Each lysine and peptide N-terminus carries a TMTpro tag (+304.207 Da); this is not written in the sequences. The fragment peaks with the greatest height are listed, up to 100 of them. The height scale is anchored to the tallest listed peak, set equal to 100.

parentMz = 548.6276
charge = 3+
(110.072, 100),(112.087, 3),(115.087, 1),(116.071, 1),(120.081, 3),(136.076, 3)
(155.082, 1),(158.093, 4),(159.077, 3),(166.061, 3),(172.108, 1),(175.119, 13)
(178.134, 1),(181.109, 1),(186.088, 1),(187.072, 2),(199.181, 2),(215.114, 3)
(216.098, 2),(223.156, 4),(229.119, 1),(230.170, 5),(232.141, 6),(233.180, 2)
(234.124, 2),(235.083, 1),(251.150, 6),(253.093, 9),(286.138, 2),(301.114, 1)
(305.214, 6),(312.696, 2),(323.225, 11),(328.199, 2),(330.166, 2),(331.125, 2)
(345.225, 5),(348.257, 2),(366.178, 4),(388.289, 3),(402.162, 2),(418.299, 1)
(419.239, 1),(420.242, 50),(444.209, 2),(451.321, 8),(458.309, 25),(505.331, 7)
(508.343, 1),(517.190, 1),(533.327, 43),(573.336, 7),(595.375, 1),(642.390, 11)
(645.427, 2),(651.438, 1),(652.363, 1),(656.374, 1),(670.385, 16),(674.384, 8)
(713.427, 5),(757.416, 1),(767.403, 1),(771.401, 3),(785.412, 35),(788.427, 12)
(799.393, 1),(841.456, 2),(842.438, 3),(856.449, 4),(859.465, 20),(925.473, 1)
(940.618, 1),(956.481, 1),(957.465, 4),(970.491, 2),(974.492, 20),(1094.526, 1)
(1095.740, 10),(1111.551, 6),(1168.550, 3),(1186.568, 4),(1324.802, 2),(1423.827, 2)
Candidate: DLHDANTDLIGR 0.99
Chemical formula: C63[13C]7H115N19[15N]2O24 | Error: +0.6 ppm | Matched intensity: 84% | Precursor neutral mass: 1642.861 Da | Order taken from the database: none
Interpreted peaks: 175.12 (y1 +R) | 232.14 (y2 +G) | 345.23 (y3 +I) | 458.31 (y4 +L) | 573.34 (y5 +D) | 674.38 (y6 +T) | 788.43 (y7 +N) | 859.47 (y8 +A) | 974.49 (y9 +D) | 1111.55 (y10 +H) | 420.24 (b1 +D) | 533.33 (b2 +L) | 670.39 (b3 +H) | 785.41 (b4 +D) | 856.45 (b5 +A) | 970.49 (b6 +N) | 1186.57 (b8 +TD) | 158.09 (y1-NH3) | 215.11 (y2-NH3) | 328.20 (y3-NH3) | 656.37 (y6-H2O) | 771.40 (y7-NH3) | 841.46 (y8-H2O) | 842.44 (y8-NH3) | 956.48 (y9-H2O) | 957.47 (y9-NH3) | 1094.53 (y10-NH3) | 767.40 (b4-H2O) | 1168.55 (b8-H2O) | 505.33 (a2) | 642.39 (a3) | 757.42 (a4) | 159.08 (int DA-CO) | 186.09 (int AN) | 187.07 (int DA) | 216.10 (int NT) | 223.16 (int LH-CO) | 229.12 (int DL) | 251.15 (int LH) | 253.09 (int HD) | 301.11 (int DAN) | 330.17 (int TDL) | 331.13 (int NTD) | 366.18 (int LHD) | 402.16 (int DANT) | 444.21 (int NTDL) | 110.07 (immonium H) | 112.09 (immonium R-NH3) | 305.21 (whole tag)

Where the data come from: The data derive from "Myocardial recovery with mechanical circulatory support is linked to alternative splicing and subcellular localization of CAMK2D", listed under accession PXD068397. Source species: Homo sapiens. The protein sample was treated with trypsin for digestion. Run on Q Exactive HF-X. Note that fragments of known charge are reported as if singly charged.